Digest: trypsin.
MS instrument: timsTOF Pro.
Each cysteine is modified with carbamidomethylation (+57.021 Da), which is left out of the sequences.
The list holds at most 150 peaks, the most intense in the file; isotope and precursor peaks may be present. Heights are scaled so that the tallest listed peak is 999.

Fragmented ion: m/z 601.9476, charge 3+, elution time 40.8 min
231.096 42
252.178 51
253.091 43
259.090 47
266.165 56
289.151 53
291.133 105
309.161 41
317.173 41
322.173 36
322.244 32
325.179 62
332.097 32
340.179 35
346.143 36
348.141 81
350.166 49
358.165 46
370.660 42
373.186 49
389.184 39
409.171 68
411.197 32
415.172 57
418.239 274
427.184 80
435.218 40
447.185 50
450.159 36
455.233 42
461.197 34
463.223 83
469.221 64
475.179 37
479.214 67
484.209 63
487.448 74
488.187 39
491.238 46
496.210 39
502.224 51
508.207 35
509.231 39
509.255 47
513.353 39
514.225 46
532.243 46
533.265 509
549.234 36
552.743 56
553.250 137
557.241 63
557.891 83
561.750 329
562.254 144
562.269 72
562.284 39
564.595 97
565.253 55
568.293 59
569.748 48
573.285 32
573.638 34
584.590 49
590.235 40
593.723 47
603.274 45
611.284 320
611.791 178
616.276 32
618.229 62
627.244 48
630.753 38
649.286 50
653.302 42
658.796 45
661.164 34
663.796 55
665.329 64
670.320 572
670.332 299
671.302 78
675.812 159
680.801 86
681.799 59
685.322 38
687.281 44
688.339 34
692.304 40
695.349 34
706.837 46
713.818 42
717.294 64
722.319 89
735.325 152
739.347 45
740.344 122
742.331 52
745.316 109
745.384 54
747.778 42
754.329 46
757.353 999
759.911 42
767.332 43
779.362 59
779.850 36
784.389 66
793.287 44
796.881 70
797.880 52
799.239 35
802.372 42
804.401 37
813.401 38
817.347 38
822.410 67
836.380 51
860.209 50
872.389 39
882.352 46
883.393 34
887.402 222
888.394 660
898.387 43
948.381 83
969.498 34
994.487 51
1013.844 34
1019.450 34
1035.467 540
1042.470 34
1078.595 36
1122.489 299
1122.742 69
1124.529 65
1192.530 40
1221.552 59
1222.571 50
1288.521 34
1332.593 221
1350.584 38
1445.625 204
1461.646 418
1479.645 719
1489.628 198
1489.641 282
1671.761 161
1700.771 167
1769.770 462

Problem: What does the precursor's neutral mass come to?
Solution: By the relation M = (m/z − 1.00728) × 3, M is 1802.821 Da.

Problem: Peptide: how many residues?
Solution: 15 residues.

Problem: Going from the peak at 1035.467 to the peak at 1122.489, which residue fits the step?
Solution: The match is serine (S): gap 87.022, residue mass 87.032.

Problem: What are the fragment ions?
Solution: [(231.096, "int(EE-CO)"), (253.091, "int(HD)"), (259.090, "int(EE)"), (325.179, "b3"), (418.239, "y3"), (496.210, "int(HDKD)"), (509.231, "y8-H2O^2"), (533.265, "y4"), (552.743, "y9-H2O^2"), (561.750, "y9^2"), (562.254, "y9^2+i"), (565.253, "b5-H2O"), (568.293, "int(PIEEV)"), (611.284, "y10^2"), (611.791, "y10^2+i"), (653.302, "y5-NH3"), (670.332, "y5"), (675.812, "y11^2"), (739.347, "y6-H2O"), (757.353, "y6"), (796.881, "y13^2"), (836.380, "y14-H2O^2"), (888.394, "y7"), (1035.467, "y8"), (1122.489, "y9"), (1221.552, "y10"), (1332.593, "y11-H2O"), (1350.584, "y11"), (1461.646, "y12-H2O"), (1479.645, "y12"), (1671.761, "y14-H2O")]

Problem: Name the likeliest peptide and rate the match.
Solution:
* NPIEEVSFMSHDKDR | 99%

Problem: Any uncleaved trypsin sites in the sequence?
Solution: 1: after K13.

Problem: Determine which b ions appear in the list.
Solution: b3.

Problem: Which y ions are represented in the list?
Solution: y3, y4, y5, y6, y7, y8, y9, y10, y11, y12 and y13.